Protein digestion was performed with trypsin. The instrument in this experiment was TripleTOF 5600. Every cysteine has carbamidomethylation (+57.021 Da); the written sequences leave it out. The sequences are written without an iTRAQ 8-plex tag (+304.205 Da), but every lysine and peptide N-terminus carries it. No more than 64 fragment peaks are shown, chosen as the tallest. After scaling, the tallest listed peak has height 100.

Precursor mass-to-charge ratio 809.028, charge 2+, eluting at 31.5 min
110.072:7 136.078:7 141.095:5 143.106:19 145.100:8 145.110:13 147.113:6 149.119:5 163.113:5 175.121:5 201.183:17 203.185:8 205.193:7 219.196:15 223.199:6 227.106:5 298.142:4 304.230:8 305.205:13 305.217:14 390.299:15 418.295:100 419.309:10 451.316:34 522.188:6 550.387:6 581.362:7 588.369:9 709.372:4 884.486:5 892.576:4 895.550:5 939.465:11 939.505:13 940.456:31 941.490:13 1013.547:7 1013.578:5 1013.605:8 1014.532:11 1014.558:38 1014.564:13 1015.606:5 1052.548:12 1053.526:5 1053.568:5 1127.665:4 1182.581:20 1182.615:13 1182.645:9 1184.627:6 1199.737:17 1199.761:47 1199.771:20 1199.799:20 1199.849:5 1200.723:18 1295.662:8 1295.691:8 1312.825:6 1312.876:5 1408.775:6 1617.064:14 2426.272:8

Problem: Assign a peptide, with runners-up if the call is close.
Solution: LPPITLQVK, good, 95%

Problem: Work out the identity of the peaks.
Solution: a1 390.30, b1 418.30, y1 451.32, y2 550.39, y5 892.58, y8 1199.77

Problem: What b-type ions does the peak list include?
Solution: b1.

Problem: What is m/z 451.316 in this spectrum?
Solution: The ion at m/z 451.316 is y1, corresponding to the last residue (K), charge 1+.

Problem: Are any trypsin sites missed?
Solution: No missed cleavages.

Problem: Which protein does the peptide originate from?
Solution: Ladinin 1 (LAD1, A0ABI7W7V4), residues 328 to 336.